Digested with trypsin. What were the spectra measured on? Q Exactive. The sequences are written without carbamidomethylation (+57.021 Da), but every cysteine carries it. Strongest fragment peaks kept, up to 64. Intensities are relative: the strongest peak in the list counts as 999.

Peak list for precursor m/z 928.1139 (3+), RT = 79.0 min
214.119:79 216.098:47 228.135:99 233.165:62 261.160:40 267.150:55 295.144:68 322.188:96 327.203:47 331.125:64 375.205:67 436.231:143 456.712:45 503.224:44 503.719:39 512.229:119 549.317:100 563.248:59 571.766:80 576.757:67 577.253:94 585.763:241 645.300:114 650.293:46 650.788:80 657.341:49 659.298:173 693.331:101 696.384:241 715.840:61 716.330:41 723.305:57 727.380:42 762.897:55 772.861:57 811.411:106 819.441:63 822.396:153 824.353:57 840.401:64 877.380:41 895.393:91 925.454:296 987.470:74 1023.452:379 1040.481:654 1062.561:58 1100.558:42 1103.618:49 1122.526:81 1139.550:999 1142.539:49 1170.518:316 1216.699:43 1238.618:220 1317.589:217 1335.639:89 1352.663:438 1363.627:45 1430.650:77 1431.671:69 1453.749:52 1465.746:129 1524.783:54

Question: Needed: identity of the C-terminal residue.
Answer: Arginine, R.

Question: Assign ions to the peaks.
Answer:
1139.550 y9
1040.481 y8
1352.663 y11
1023.452 b10
1170.518 b11
925.454 y7
585.763 b11++
696.384 y5
1238.618 y10
1317.589 b12
659.298 b12++
822.396 b15++
436.231 y3
1465.746 y12
512.229 b10++
811.411 y6
549.317 y4
228.135 internal-IN
322.188 y2
577.253 b11-NH3++
895.393 b9
1335.639 y11-NH3
1122.526 y9-NH3
650.788 b12-NH3++
214.119 internal-NV
295.144 internal-FF
375.205 internal-FIN
576.757 b11-H2O++
331.125 b3
233.165 internal-FI-CO
715.840 b13++
772.861 b14++
824.353 b8
723.305 b7
267.150 internal-FF-CO
1142.539 a11
327.203 internal-INV
216.098 b2
650.293 b12-H2O++
503.224 b10-H2O++
877.380 b9-H2O
261.160 internal-FI
503.719 b10-NH3++

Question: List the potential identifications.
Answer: TNDPHSATAQFFINVVDNDFLNFR
Posterior probability: 99%

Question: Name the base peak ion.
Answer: At m/z 1139.550 the ion is y9, which denotes the last 9 residues (VDNDFLNFR), charge 1+.

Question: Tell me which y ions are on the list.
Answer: y2, y3, y4, y5, y6, y7, y8, y9, y10, y11 and y12.